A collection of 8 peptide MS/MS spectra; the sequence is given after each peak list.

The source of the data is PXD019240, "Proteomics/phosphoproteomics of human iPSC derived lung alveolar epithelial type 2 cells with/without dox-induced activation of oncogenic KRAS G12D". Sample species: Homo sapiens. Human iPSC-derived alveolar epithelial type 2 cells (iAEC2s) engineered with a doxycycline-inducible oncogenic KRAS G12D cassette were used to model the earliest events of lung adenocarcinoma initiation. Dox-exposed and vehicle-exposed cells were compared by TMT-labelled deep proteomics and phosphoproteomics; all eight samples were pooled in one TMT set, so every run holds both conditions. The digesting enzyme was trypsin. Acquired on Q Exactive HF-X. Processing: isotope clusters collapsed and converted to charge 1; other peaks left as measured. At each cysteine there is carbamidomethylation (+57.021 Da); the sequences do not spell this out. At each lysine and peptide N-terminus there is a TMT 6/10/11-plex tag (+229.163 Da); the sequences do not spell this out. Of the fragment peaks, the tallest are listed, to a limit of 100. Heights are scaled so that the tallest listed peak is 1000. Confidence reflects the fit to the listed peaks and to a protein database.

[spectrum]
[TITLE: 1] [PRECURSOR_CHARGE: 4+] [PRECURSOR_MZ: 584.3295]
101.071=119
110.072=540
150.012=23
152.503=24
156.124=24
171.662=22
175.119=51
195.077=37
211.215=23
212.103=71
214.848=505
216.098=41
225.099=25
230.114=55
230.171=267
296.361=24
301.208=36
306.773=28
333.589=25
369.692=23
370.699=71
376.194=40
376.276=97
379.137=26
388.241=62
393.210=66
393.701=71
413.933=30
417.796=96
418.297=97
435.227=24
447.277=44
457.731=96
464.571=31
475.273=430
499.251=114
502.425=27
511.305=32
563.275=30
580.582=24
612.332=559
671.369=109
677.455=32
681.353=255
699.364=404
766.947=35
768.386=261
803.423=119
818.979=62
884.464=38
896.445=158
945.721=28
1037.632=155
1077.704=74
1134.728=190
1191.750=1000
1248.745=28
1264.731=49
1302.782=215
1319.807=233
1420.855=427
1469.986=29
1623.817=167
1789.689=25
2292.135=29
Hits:
- ASSHSSQTQGGGSVTKK (0.99)
Peak annotations: 1191.750 (y8), 612.332 (b4), 110.072 (imm(H)), 475.273 (b3), 1420.855 (y10), 699.364 (b5), 230.171 (intact tag), 768.386 (b6-H2O), 681.353 (b5-H2O), 1319.807 (y9), 1302.782 (y9-NH3), 1134.728 (y7), 896.445 (b7-H2O), 101.071 (imm(Q)), 499.251 (b8-H2O++), 671.369 (a5), 418.297 (y3++ M+1), 376.276 (y1), 457.731 (b7++), 417.796 (y3++), 1077.704 (y6), 393.701 (b6++), 212.103 (int. QT-H2O), 388.241 (b2), 230.114 (int. QT), 447.277 (a3), 216.098 (int. SQ), 301.208 (b1), 563.275 (b9-H2O++), 225.099 (int. SH)

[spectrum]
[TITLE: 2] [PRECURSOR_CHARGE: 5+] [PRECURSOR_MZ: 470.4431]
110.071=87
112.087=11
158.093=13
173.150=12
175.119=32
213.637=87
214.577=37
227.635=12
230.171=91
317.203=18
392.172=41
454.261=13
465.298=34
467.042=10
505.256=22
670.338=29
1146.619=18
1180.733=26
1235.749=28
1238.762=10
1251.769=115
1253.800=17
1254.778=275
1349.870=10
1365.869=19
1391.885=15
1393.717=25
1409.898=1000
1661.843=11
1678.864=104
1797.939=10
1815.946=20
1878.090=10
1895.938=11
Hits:
- SHTDERPHKCHLCGR (0.99)
Peak annotations: 1678.864 (y11), 230.171 (intact tag), 110.071 (imm(H)), 392.172 (y3), 175.119 (y1), 670.338 (b4), 1393.717 (y9), 505.256 (y4), 317.203 (b1), 158.093 (y1-NH3), 454.261 (b2), 227.635 (b2++), 1661.843 (y11-NH3), 112.087 (imm(R-NH3)), 467.042 (precursor-NH3^5)

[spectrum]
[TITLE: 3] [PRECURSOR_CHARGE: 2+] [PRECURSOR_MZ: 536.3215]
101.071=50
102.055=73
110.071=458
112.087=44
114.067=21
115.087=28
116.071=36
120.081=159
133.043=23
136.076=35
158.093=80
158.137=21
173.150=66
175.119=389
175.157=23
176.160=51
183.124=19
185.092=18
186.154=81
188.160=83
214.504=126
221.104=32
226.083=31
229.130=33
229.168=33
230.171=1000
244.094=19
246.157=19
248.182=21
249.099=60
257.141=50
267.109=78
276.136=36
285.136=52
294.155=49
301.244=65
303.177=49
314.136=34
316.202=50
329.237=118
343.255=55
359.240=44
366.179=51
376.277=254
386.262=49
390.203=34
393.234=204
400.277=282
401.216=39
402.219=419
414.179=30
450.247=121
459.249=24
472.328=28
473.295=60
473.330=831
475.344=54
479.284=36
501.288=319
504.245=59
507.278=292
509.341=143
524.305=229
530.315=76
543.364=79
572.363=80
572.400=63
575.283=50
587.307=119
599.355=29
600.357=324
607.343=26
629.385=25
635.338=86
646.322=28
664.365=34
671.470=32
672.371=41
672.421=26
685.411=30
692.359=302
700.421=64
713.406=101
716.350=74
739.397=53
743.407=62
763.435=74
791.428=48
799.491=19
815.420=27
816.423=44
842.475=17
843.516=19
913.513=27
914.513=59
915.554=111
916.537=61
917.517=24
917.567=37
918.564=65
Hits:
- VAPSELAR (0.90)
Peak annotations: 230.171 (intact tag), 175.119 (y1), 400.277 (b2), 329.237 (b1), 713.406 (b5), 158.093 (y1-NH3), 102.055 (imm(E)), 301.244 (a1), 743.407 (y7), 112.087 (imm(R-NH3)), 359.240 (y3), 672.371 (y6), 229.130 (y2-NH3), 685.411 (a5), 246.157 (y2)

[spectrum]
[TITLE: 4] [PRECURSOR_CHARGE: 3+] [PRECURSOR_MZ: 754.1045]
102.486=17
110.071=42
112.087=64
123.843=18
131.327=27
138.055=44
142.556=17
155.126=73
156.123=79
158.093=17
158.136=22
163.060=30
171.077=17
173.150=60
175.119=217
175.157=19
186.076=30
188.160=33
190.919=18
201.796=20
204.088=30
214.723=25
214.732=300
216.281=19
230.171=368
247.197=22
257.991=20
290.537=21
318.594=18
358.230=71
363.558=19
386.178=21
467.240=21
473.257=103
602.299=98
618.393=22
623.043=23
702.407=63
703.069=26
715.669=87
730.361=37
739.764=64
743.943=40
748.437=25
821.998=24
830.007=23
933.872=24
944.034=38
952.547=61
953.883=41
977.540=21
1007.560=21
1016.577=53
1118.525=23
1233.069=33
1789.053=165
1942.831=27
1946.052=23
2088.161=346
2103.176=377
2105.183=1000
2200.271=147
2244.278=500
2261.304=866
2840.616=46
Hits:
- QDEQLQKTKANNR (0.90)
Peak annotations: 230.171 (intact tag), 175.119 (y1), 473.257 (b2), 602.299 (b3), 358.230 (b1), 112.087 (imm(R-NH3)), 730.361 (b4), 748.437 (precursor-NH3+++), 830.007 (y10++), 386.178 (y3-NH3), 158.093 (y1-NH3)

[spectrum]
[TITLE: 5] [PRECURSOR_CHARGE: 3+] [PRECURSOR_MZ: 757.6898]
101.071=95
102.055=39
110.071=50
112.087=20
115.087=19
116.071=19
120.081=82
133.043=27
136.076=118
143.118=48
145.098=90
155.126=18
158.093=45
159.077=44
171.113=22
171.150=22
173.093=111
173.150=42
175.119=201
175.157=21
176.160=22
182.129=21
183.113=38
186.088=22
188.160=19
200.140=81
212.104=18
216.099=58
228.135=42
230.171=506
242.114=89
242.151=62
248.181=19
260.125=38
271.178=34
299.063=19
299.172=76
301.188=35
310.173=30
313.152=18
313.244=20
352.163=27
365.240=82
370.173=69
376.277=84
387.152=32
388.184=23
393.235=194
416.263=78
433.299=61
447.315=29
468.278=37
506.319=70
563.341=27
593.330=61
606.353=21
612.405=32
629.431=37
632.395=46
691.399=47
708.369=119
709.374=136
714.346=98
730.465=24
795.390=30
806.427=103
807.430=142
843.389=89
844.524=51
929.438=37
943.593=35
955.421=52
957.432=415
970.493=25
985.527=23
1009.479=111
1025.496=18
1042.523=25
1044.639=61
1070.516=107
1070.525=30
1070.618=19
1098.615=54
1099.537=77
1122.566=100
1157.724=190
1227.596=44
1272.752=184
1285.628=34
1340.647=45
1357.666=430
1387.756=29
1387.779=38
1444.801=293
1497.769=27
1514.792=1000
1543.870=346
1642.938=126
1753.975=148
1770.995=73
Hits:
- THMDENLFVCSDCGK (0.90)
Peak annotations: 230.171 (intact tag), 957.432 (b6), 1070.516 (b7), 714.346 (b4), 843.389 (b5), 376.277 (y1), 120.081 (imm(F)), 593.330 (y3), 433.299 (y2), 955.421 (y6), 110.071 (imm(H)), 102.055 (imm(E)), 929.438 (a6), 468.278 (b2), 795.390 (y5), 133.043 (imm(C(cam))), 1042.523 (a7)

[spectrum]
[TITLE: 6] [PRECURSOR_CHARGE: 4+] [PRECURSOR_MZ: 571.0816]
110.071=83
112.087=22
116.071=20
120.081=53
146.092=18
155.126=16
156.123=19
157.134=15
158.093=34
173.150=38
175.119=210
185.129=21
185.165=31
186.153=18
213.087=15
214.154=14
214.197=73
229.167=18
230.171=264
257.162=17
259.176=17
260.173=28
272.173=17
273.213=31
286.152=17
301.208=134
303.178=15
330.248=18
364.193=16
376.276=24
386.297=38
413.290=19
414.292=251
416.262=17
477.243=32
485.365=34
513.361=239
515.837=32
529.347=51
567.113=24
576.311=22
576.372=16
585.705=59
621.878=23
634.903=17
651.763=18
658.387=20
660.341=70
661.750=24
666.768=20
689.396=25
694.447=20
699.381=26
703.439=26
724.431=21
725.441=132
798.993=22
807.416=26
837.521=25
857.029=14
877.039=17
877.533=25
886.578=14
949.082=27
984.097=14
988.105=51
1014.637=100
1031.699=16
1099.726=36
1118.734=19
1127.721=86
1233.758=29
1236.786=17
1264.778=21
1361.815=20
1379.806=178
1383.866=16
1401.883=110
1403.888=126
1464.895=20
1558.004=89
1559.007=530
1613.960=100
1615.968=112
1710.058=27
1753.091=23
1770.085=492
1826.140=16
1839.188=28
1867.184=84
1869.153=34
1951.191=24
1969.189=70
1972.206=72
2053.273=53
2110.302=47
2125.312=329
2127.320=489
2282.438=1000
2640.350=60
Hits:
- EVSDFIQDSGQIKK (0.90)
Peak annotations: 230.171 (intact tag), 660.341 (b4), 120.081 (imm(F)), 1233.758 (y7), 807.416 (b5), 376.276 (y1), 1361.815 (y8), 1118.734 (y6), 1031.699 (y5)

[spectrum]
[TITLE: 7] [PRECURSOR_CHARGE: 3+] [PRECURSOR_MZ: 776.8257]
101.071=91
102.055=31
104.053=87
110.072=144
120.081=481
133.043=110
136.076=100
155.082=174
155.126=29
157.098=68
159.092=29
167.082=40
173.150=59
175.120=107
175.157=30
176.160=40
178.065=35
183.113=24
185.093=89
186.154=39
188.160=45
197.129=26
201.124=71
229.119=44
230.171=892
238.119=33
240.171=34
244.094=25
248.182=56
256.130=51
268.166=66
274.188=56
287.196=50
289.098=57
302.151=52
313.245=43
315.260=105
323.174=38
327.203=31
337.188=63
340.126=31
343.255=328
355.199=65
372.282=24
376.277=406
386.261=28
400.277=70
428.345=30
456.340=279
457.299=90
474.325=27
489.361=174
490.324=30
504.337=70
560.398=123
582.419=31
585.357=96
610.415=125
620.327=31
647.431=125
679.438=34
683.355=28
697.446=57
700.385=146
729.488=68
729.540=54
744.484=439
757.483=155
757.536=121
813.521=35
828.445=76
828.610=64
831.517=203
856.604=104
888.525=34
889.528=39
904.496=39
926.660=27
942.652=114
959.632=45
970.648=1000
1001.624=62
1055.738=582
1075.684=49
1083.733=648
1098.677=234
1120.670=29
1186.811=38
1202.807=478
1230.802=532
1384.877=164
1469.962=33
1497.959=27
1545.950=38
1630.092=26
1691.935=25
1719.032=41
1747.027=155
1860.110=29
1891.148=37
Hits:
- GLKVNLFPGLSPSALK (0.99)
Peak annotations: 970.648 (b5), 230.171 (intact tag), 1083.733 (b6), 1055.738 (a6), 1230.802 (b7), 120.081 (imm(F)), 1202.807 (a7), 744.484 (y5), 376.277 (y1), 1098.677 (y9), 831.517 (y6), 155.082 (int. PG), 489.361 (y2), 1384.877 (b9), 647.431 (y4), 560.398 (y3), 757.536 (b3), 942.652 (a5), 856.604 (b4), 185.093 (int. SP), 201.124 (int. LS), 400.277 (b2), 157.098 (int. SP-CO), 268.166 (int. PGL), 355.199 (int. PGLS), 828.610 (a4), 1001.624 (y8), 729.540 (a3), 302.151 (int. FPG), 256.130 (int. PSA), 287.196 (b1), 167.082 (int. SP-H2O), 1469.962 (a10), 238.119 (int. PSA-H2O), 327.203 (int. VNL), 1497.959 (b10), 372.282 (a2), 183.113 (int. LS-H2O)

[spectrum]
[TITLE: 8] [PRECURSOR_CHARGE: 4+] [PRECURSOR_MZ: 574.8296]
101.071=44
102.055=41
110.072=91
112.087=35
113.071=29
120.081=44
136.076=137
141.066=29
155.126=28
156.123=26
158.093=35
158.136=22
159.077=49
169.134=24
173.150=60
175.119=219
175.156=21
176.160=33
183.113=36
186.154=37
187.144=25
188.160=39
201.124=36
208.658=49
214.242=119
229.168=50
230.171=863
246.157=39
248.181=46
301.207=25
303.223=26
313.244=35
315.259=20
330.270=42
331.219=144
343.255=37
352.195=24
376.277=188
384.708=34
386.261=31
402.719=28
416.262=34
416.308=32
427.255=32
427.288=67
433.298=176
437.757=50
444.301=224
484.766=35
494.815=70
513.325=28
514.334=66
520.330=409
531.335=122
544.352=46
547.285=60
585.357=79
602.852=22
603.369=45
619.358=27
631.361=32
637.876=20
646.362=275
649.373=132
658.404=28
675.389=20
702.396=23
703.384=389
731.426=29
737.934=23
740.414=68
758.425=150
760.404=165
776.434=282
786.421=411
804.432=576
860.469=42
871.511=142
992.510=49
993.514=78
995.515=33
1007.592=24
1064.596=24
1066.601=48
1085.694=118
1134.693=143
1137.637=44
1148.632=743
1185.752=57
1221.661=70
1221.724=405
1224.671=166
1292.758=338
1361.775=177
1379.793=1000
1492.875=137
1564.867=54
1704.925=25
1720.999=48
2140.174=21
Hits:
- TISDGTISASKQESGK (0.99)
Peak annotations: 1379.793 (y9), 230.171 (intact tag), 804.432 (b6), 786.421 (b6-H2O), 520.330 (y3), 1221.724 (y7), 703.384 (b5), 1292.758 (y8), 776.434 (a6), 646.362 (b4), 444.301 (b2), 376.277 (y1), 1361.775 (y9-H2O), 433.298 (y2), 760.404 (y5-NH3), 331.219 (b1), 1134.693 (y6), 1492.875 (y10), 649.373 (y4), 531.335 (b3), 159.077 (int. GT), 603.369 (int. SASK), 101.071 (imm(Q)), 102.055 (imm(E)), 201.124 (int. IS), 183.113 (int. IS-H2O), 416.308 (a2), 631.361 (y4-H2O), 141.066 (int. GT-H2O), 513.325 (b3-H2O), 303.223 (a1), 702.396 (int. SKQE), 737.934 (y10-H2O++), 602.852 (y7-NH3++), 675.389 (a5), 637.876 (y8-H2O++)